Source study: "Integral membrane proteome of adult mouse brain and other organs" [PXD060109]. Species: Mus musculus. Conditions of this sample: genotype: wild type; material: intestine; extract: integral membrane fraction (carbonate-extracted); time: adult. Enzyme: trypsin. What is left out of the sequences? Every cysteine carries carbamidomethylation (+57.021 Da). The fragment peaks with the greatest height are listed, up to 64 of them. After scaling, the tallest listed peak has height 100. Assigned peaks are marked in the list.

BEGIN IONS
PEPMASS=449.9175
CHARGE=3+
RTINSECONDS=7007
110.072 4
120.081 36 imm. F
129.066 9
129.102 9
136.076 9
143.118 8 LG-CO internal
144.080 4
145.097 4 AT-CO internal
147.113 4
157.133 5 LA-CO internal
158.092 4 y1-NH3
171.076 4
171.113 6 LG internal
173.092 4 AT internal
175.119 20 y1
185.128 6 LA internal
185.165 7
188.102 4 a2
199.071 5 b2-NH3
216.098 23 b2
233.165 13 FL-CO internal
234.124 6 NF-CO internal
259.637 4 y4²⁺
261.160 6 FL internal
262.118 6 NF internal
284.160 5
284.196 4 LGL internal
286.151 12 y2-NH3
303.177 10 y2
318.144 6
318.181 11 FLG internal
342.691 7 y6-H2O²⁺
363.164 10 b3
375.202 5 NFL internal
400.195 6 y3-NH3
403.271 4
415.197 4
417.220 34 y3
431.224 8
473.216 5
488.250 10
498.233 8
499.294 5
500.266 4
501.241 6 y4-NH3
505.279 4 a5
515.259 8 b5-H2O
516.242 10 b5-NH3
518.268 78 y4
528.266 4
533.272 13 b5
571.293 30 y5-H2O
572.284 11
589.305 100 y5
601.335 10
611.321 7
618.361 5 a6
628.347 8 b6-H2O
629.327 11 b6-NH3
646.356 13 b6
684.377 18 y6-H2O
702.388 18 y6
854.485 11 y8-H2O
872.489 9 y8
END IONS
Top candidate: TNFLGLLATNQR (0.99)
Modified residues: none | Monoisotopic mass: 1346.7306 Da | Precursor mass error: +0.0 ppm | Measured neutral mass: 1346.731 Da | Order not fixed by the main ion series: T1-N2